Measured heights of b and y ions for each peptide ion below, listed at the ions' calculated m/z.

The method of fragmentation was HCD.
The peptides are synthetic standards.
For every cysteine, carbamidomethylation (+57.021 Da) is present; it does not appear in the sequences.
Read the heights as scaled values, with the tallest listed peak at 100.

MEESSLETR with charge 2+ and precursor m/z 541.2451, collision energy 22
```
175.119 / 1 "y(1)"
261.090 / 62 "b(2)"
276.167 / 10 "y(2)"
390.133 / 19 "b(3)"
405.209 / 9 "y(3)"
411.204 / 2 "y(7)^2+"
475.725 / 5 "y(8)^2+"
477.165 / 6 "b(4)"
518.293 / 11 "y(4)"
605.325 / 16 "y(5)"
677.281 / 1 "b(6)"
692.357 / 43 "y(6)"
821.400 / 100 "y(7)"
950.443 / 32 "y(8)"
```

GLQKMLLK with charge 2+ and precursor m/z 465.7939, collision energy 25
```
147.113 / 85 "y(1)"
171.113 / 50 "b(2)"
260.197 / 30 "y(2)"
299.171 / 20 "b(3)"
336.199 / 2 "b(6)^2+"
373.281 / 13 "y(3)"
380.741 / 59 "y(6)^2+"
427.266 / 5 "b(4)"
437.283 / 22 "y(7)^2+"
504.321 / 34 "y(4)"
558.307 / 15 "b(5)"
632.416 / 78 "y(5)"
671.391 / 51 "b(6)"
760.475 / 100 "y(6)"
784.475 / 64 "b(7)"
```

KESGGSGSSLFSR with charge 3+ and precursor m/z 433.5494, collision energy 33
```
175.119 / 26 "y(1)"
205.113 / 3 "y(3)^2+"
258.145 / 2 "b(2)"
261.655 / 3 "y(4)^2+"
262.151 / 25 "y(2)"
273.630 / 1 "b(6)^2+"
302.140 / 1 "b(7)^2+"
305.171 / 1 "y(5)^2+"
345.177 / 2 "b(3)"
345.656 / 1 "b(8)^2+"
402.198 / 3 "b(4)"
409.219 / 100 "y(3)"
459.220 / 6 "b(5)"
522.303 / 25 "y(4)"
546.252 / 5 "b(6)"
603.273 / 8 "b(7)"
609.336 / 18 "y(5)"
690.305 / 3 "b(8)"
696.367 / 3 "y(6)"
753.389 / 1 "y(7)"
777.337 / 5 "b(9)"
890.421 / 1 "b(10)"
```

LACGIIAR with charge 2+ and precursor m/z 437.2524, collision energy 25
```
175.119 / 5 "y(1)"
185.128 / 35 "b(2)"
236.666 / 1 "y(4)^2+"
246.156 / 8 "y(2)"
265.176 / 1 "y(5)^2+"
345.159 / 12 "b(3)"
345.192 / 67 "y(6)^2+"
359.240 / 25 "y(3)"
380.710 / 8 "y(7)^2+"
402.181 / 4 "b(4)"
472.324 / 11 "y(4)"
515.265 / 3 "b(5)"
529.346 / 64 "y(5)"
628.349 / 1 "b(6)"
689.376 / 100 "y(6)"
760.413 / 35 "y(7)"
```

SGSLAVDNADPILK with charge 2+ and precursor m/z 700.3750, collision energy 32
```
145.061 / 8 "b(2)"
147.113 / 9 "y(1)"
232.093 / 42 "b(3)"
260.197 / 20 "y(2)"
345.177 / 11 "b(4)"
373.281 / 2 "y(3)"
416.214 / 26 "b(5)"
470.334 / 100 "y(4)"
492.772 / 1 "y(9)^2+"
515.282 / 4 "b(6)"
528.290 / 1 "y(10)^2+"
584.832 / 1 "y(11)^2+"
585.361 / 10 "y(5)"
630.309 / 1 "b(7)"
656.398 / 7 "y(6)"
744.352 / 1 "b(8)"
770.441 / 18 "y(7)"
815.389 / 1 "b(9)"
885.468 / 54 "y(8)"
930.416 / 1 "b(10)"
984.536 / 49 "y(9)"
1055.573 / 40 "y(10)"
1140.553 / 1 "b(12)"
1168.657 / 3 "y(11)"
1255.689 / 1 "y(12)"
```

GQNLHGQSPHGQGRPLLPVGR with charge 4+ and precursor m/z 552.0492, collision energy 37
```
175.119 / 35 "y(1)"
186.087 / 62 "b(2)"
214.634 / 5 "y(4)^2+"
300.130 / 27 "b(3)"
413.214 / 6 "b(4)"
428.262 / 24 "y(4)"
429.586 / 29 "y(12)^3+"
461.937 / 14 "y(13)^3+"
546.835 / 11 "y(10)^2+"
552.641 / 27 "y(16)^3+"
575.346 / 100 "y(11)^2+"
593.312 / 7 "b(17)^3+"
598.327 / 97 "y(17)^3+"
607.295 / 6 "b(6)"
643.876 / 32 "y(12)^2+"
674.036 / 8 "y(19)^3+"
692.402 / 75 "y(13)^2+"
735.918 / 37 "y(14)^2+"
751.482 / 23 "y(7)"
799.947 / 16 "y(15)^2+"
828.458 / 70 "y(16)^2+"
896.987 / 8 "y(17)^2+"
```

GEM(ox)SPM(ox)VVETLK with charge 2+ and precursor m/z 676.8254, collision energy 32
```
147.113 / 21 "y(1)"
187.071 / 37 "b(2)"
260.197 / 12 "y(2)"
334.107 / 44 "b(3)"
361.245 / 25 "y(3)"
418.233 / 1 "y(7)^2+"
421.139 / 10 "b(4)"
466.760 / 77 "y(8)^2+"
490.287 / 34 "y(4)"
510.276 / 7 "y(9)^2+"
518.192 / 1 "b(5)"
583.793 / 7 "y(10)^2+"
589.356 / 34 "y(5)"
665.227 / 1 "b(6)"
688.424 / 27 "y(6)"
764.295 / 1 "b(7)"
835.459 / 12 "y(7)"
863.364 / 2 "b(8)"
932.512 / 100 "y(8)"
992.406 / 1 "b(9)"
1019.544 / 47 "y(9)"
1166.580 / 6 "y(10)"
```

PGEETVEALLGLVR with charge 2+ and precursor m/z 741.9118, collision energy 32
```
155.081 / 49 "b(2)"
175.119 / 64 "y(1)"
284.124 / 66 "b(3)"
413.167 / 47 "b(4)"
444.293 / 50 "y(4)"
557.377 / 31 "y(5)"
693.385 / 31 "y(13)^2+"
870.541 / 100 "y(8)"
969.609 / 73 "y(9)"
1070.657 / 63 "y(10)"
1199.699 / 31 "y(11)"
1385.763 / 29 "y(13)"
```

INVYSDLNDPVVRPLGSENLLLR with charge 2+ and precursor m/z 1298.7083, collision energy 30
```
175.119 / 2 "y(1)"
228.134 / 1 "b(2)"
288.203 / 1 "y(2)"
327.203 / 1 "b(3)"
401.287 / 1 "y(3)"
490.266 / 1 "b(4)"
514.371 / 1 "y(4)"
628.414 / 2 "y(5)"
634.378 / 1 "y(11)^2+"
683.912 / 1 "y(12)^2+"
692.325 / 1 "b(6)"
757.457 / 1 "y(6)"
781.972 / 100 "y(14)^2+"
805.409 / 1 "b(7)"
839.486 / 1 "y(15)^2+"
896.507 / 1 "y(16)^2+"
901.510 / 1 "y(8)"
953.049 / 16 "y(17)^2+"
1010.563 / 1 "y(18)^2+"
1034.479 / 2 "b(9)"
1054.079 / 1 "y(19)^2+"
1098.568 / 1 "b(20)^2+"
1111.647 / 3 "y(10)"
1135.611 / 1 "y(20)^2+"
1185.145 / 1 "y(21)^2+"
1267.748 / 1 "y(11)"
1329.668 / 1 "b(12)"
1485.770 / 1 "b(13)"
1562.938 / 2 "y(14)"
1969.003 / 1 "b(18)"
```

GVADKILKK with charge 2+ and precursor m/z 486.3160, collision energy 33
```
147.113 / 47 "y(1)"
157.097 / 57 "b(2)"
228.134 / 11 "b(3)"
275.208 / 28 "y(2)"
315.239 / 5 "y(5)^2+"
343.161 / 12 "b(4)"
372.753 / 8 "y(6)^2+"
388.292 / 26 "y(3)"
408.271 / 46 "y(7)^2+"
457.805 / 11 "y(8)^2+"
471.256 / 11 "b(5)"
501.376 / 21 "y(4)"
584.340 / 36 "b(6)"
629.471 / 23 "y(5)"
697.424 / 22 "b(7)"
744.498 / 32 "y(6)"
815.535 / 100 "y(7)"
825.519 / 6 "b(8)"
```

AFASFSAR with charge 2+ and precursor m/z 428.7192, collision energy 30
```
175.119 / 6 "y(1)"
219.113 / 32 "b(2)"
240.632 / 1 "y(4)^2+"
246.156 / 1 "y(2)"
290.150 / 3 "b(3)"
333.188 / 7 "y(3)"
480.257 / 15 "y(4)"
567.289 / 47 "y(5)"
638.326 / 100 "y(6)"
785.394 / 4 "y(7)"
```

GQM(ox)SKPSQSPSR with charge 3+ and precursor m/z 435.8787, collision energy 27
```
175.119 / 3 "y(1)"
180.106 / 4 "y(3)^2+"
186.087 / 28 "b(2)"
223.622 / 2 "y(4)^2+"
262.151 / 1 "y(2)"
333.123 / 3 "b(3)"
359.204 / 22 "y(3)"
366.671 / 1 "b(7)^2+"
379.693 / 14 "y(7)^2+"
443.741 / 8 "y(8)^2+"
446.236 / 25 "y(4)"
487.257 / 15 "y(9)^2+"
560.774 / 100 "y(10)^2+"
574.294 / 5 "y(5)"
661.326 / 5 "y(6)"
758.379 / 45 "y(7)"
860.393 / 1 "b(8)"
886.474 / 1 "y(8)"
```

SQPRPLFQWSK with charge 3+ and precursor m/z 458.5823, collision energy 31
```
147.113 / 8 "y(1)"
216.098 / 19 "b(2)"
234.145 / 13 "y(2)"
340.198 / 1 "b(6)^2+"
348.179 / 1 "y(5)^2+"
404.721 / 1 "y(6)^2+"
420.224 / 8 "y(3)"
453.248 / 1 "y(7)^2+"
469.252 / 1 "b(4)"
548.283 / 2 "y(4)"
579.825 / 100 "y(9)^2+"
614.317 / 1 "b(10)^2+"
643.854 / 1 "y(10)^2+"
679.389 / 1 "b(6)"
695.351 / 2 "y(5)"
808.435 / 1 "y(6)"
826.457 / 1 "b(7)"
905.488 / 8 "y(7)"
954.516 / 1 "b(8)"
1061.589 / 1 "y(8)"
```